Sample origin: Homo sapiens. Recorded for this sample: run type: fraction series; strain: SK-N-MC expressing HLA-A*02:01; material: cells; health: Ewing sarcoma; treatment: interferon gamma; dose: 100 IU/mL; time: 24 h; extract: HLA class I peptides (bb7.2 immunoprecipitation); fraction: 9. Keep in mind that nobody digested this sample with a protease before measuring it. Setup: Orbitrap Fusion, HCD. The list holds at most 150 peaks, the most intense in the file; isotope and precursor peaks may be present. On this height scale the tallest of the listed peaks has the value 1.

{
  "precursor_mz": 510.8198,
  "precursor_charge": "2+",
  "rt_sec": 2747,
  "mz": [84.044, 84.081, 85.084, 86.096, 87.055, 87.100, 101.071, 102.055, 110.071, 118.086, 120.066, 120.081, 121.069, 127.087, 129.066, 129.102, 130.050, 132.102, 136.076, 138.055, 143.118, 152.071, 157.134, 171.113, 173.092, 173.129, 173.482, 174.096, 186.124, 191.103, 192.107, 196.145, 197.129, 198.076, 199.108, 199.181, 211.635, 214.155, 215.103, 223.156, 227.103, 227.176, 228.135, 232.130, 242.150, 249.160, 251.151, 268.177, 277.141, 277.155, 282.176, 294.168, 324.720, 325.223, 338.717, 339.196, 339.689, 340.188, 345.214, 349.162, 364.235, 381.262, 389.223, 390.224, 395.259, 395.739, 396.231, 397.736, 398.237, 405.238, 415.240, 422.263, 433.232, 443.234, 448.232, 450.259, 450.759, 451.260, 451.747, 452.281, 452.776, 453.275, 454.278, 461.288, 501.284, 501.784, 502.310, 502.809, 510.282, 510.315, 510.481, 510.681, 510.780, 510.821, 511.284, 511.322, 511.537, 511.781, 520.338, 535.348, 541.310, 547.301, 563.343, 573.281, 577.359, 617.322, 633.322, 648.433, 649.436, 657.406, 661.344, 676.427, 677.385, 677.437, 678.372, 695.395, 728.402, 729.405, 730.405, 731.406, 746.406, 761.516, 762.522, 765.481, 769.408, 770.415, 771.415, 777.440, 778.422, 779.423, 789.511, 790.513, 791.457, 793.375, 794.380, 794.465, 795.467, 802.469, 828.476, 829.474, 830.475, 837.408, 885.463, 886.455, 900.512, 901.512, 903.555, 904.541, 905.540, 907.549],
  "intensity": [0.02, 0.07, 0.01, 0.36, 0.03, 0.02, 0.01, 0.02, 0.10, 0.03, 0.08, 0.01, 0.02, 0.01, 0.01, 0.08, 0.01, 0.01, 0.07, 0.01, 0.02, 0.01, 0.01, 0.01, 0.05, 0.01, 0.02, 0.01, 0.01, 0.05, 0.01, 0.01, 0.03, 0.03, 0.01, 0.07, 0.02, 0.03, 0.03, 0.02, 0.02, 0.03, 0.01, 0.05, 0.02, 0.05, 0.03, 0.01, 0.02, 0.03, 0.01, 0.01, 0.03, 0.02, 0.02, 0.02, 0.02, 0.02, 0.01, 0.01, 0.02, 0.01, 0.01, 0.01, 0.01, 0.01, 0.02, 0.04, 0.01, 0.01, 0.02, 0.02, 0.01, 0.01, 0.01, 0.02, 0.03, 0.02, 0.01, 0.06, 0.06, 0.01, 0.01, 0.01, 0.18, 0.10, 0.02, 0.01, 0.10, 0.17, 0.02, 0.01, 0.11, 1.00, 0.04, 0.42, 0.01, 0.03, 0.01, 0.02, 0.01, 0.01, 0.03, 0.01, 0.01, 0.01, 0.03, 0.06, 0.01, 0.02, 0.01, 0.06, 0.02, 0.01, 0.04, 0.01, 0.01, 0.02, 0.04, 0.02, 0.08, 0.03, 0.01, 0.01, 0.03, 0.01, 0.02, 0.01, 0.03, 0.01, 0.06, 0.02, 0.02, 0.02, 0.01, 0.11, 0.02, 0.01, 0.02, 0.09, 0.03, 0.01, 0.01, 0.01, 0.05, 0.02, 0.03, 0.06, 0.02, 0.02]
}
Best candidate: ILHRGVLNV
Estimated confidence: 0.99
Could also be: -
PTMs: none | Formula: C46H81N15O11 | Monoisotopic mass: 1019.6240 Da | Precursor error: +1.0 ppm | Share of listed intensity explained: 49% | From protein: E3 ubiquitin-protein ligase RNF26 (RNF26, Q9BY78) | Organism: Homo sapiens
Labelled peaks: 510.821 -> p++, 511.322 -> p++ M+1, 86.096 -> imm L/I, 794.465 -> y7, 110.071 -> imm H, 199.181 -> a2, 789.511 -> b7, 452.281 -> b8++, 676.427 -> b6, 648.433 -> a6, 232.130 -> y2, 397.736 -> y7++, 761.516 -> a7, 227.176 -> b2, 118.086 -> y1, 215.103 -> y2-NH3, 903.555 -> b8, 87.055 -> imm N, 795.467 -> y7 M+1, 907.549 -> y8, 657.406 -> y6, 87.100 -> imm L/I M+1, 338.717 -> b6++, 450.259 -> int(HRGV), 502.310 -> p-NH3++, 364.235 -> b3, 790.513 -> b7 M+1, 577.359 -> b5, 520.338 -> b4, 398.237 -> y7++ M+1, 649.436 -> a6 M+1, 395.259 -> b7++, 389.223 -> y7-NH3++, 777.440 -> y7-NH3, 502.809 -> p-NH3++ M+1, 345.214 -> y3, 677.437 -> b6 M+1, 762.522 -> a7 M+1